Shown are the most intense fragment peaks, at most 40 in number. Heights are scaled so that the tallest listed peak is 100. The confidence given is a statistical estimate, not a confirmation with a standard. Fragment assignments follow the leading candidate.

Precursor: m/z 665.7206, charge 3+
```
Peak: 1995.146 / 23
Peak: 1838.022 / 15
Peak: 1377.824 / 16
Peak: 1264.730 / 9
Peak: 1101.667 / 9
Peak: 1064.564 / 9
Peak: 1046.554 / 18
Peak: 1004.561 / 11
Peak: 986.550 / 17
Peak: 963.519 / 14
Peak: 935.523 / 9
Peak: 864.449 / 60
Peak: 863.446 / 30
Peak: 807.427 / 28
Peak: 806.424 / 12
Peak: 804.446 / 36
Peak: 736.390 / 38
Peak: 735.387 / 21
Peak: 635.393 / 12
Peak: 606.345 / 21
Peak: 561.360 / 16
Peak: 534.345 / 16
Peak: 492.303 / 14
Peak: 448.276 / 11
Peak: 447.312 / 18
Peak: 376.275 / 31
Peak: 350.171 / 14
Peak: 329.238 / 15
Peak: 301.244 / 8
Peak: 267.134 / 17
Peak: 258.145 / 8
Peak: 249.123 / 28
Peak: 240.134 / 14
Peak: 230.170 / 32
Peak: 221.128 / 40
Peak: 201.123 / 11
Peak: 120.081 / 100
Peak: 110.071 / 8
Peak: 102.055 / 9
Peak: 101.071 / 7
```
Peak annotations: 101.071 is Q immonium, 102.055 is E immonium, 230.170 is intact tag, 1101.667 is b6, 1264.730 is b7, 1377.824 is b8, 1995.146 is prec
Peptide call: (+229.16)-TK(+229.16)AVENYLIQMAR
Posterior probability: 0.70
Also possible: something else - 0.30

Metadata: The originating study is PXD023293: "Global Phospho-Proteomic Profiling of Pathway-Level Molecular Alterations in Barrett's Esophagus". In terms of species, the sample is from Homo sapiens. Experimental condition: material: esophageal biopsy; multiplexed: Barrett's esophagus, paired adjacent normal and non-Barrett's control biopsies. The proteins underwent trypsin digestion. The mass spectrometer used for acquisition was Q Exactive HF-X. Processing: isotope clusters collapsed and converted to charge 1; other peaks left as measured.